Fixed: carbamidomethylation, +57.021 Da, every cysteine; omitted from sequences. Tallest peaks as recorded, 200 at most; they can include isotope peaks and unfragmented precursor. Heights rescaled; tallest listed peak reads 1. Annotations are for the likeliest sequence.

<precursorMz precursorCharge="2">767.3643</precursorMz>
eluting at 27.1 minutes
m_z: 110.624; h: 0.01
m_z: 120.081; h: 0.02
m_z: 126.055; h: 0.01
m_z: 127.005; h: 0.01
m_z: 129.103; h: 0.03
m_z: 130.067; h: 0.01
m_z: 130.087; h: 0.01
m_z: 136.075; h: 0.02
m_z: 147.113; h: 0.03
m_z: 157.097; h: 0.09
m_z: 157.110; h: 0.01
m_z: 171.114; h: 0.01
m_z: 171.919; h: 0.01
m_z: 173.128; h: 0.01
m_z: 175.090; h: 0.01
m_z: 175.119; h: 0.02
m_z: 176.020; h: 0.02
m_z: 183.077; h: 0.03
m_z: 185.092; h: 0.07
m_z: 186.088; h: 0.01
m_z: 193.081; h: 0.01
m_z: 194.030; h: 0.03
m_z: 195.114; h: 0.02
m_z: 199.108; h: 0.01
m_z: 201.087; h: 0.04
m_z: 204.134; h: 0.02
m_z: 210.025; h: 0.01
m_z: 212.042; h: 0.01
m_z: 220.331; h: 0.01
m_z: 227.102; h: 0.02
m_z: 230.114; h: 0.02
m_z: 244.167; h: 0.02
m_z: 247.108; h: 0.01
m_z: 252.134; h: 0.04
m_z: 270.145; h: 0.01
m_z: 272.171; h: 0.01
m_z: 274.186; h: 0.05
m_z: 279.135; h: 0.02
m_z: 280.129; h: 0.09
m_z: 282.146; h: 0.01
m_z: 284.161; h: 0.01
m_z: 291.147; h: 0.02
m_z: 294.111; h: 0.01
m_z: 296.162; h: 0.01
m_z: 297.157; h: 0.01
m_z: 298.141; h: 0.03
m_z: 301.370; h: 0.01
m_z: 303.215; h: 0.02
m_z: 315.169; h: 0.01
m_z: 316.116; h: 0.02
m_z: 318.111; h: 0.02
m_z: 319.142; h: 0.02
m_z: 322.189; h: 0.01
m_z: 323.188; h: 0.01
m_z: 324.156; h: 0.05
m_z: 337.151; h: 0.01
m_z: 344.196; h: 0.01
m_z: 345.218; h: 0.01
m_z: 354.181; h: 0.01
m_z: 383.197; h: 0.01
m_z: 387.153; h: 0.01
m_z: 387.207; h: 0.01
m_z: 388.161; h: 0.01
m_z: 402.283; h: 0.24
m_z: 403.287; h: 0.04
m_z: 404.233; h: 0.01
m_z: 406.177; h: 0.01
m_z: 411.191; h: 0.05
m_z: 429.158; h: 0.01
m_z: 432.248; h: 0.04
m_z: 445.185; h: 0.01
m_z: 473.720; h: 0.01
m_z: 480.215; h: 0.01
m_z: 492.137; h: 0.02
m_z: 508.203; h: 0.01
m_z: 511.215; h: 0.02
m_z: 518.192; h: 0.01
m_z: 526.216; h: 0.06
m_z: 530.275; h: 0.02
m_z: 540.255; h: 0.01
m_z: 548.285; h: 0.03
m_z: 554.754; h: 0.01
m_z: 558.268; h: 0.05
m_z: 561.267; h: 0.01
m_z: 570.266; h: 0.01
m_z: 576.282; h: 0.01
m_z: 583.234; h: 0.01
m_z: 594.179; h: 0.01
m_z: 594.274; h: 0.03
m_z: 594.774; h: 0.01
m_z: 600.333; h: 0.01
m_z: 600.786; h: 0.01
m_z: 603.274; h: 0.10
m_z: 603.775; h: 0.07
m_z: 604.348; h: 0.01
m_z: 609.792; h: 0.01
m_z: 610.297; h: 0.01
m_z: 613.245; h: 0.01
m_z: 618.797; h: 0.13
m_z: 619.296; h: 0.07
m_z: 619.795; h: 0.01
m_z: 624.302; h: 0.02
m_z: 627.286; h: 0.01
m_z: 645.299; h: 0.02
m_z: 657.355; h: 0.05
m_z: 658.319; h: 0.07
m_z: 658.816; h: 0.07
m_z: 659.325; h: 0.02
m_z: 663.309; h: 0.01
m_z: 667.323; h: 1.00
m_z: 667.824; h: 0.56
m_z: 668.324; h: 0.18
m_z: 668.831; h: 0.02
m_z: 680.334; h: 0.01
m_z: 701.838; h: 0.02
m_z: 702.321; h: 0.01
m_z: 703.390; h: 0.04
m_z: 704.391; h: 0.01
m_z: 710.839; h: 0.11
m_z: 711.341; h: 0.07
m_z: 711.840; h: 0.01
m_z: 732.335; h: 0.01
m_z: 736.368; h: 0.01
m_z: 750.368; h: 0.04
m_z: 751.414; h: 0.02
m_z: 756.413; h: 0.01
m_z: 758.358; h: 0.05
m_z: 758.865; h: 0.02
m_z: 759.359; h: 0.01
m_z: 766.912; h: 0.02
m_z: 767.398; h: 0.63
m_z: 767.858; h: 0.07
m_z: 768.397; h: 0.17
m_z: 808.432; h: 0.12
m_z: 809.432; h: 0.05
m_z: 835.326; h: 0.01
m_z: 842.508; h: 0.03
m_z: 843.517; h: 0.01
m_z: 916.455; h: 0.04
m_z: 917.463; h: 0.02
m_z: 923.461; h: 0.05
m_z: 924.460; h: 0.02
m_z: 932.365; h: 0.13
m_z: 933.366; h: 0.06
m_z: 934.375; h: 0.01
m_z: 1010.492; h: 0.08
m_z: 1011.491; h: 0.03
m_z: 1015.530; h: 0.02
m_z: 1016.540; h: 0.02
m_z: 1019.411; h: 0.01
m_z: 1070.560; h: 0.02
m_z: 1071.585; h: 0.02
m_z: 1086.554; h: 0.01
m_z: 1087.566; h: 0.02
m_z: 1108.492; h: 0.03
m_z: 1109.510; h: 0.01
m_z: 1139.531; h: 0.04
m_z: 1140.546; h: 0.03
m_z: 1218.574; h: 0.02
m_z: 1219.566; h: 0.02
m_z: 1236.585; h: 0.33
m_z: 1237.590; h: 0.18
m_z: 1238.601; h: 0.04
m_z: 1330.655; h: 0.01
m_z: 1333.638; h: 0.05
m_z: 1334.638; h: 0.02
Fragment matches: 147.11 is y1 +K, 303.22 is y2 +R, 402.28 is y3 +V, 604.35 is y5 +SD, 751.41 is y6 +F, 808.43 is y7 +G, 923.46 is y8 +D, 1010.49 is y9 +S, 1139.53 is y10 +E, 570.27 is y10++, 1236.59 is y11 +P, 618.80 is y11++, 1333.64 is y12 +P, 667.32 is y12++, 710.84 is y13++ +S, 201.09 is b2 +(+42.01)-AS, 298.14 is b3 +P, 129.10 is y1-H2O, 130.09 is y1-NH3, 561.27 is y10-H2O++, 1218.57 is y11-H2O, 609.79 is y11-H2O++, 658.32 is y12-H2O++, 658.82 is y12-NH3++, 701.84 is y13-H2O++, 702.32 is y13-NH3++, 183.08 is b2-H2O, 280.13 is b3-H2O, 270.15 is a3, 758.36 is prec-H2O++, 157.10 is int(SP-CO), 185.09 is int(SP), 195.11 is int(PP), 199.11 is int(PE-CO), 227.10 is int(PE), 282.15 is int(SPP), 324.16 is int(PPE), 411.19 is int(SPPE), 526.22 is int(PPESD), 583.23 is int(PPESDG), 120.08 is Imm-F, 403.29 is y3 isotope, 610.30 is y11-H2O++ isotope, 619.30 is y11++ isotope, 619.80 is y11++ 2nd isotope, 667.82 is y12++ isotope, 668.32 is y12++ 2nd isotope, 668.83 is y12++ 3rd isotope, 711.34 is y13++ isotope, 711.84 is y13++ 2nd isotope, 758.87 is prec-H2O++ isotope, 809.43 is y7 isotope, 924.46 is y8 isotope, 1011.49 is y9 isotope, 1237.59 is y11 isotope, 1238.60 is y11 2nd isotope, 1334.64 is y12 isotope
Interpretation: (+42.01)-ASPPESDGFSDVRK, probability 99%
Molecular formula: C65H100N18O25
Theoretical neutral mass: 1532.7107 Da
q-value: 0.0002
Protein: Insulin receptor substrate 1 (IRS1, P35568)
Protein's organism: Homo sapiens

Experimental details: Derived from Homo sapiens. Recorded for this sample: treatment: bait: biotinylated LINC00955 RNA probe. Peptides were produced with trypsin as the protease. Spectra were recorded on Q Exactive HF using HCD fragmentation.